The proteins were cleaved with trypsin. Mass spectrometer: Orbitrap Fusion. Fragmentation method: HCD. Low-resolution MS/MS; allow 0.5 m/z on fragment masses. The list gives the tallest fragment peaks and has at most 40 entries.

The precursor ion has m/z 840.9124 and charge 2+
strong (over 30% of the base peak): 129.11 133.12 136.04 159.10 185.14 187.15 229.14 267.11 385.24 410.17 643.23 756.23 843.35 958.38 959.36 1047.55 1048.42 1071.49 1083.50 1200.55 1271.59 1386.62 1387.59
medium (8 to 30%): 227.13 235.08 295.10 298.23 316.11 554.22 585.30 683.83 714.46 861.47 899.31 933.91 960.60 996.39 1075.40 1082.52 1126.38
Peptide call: FFDAELDEESIRPI, probability 99%
Modified residues: none; Molecular formula: C76H113N17O26; Calculated monoisotopic mass: 1679.8043 Da; Precursor error: +3.6 ppm; Share of listed intensity explained: 48%; Bonds covered: 10 of 13; Neutral mass: 1679.810 Da
Annotation:
958.38	y8
267.11	a2
1071.49	y9
1386.62	y12
1200.55	y10
410.17	b3
1387.59	y12 isotope
843.35	y7
229.14	y2
385.24	y3
1271.59	y11
959.36	y8 isotope
714.46	y6
295.10	b2
585.30	y5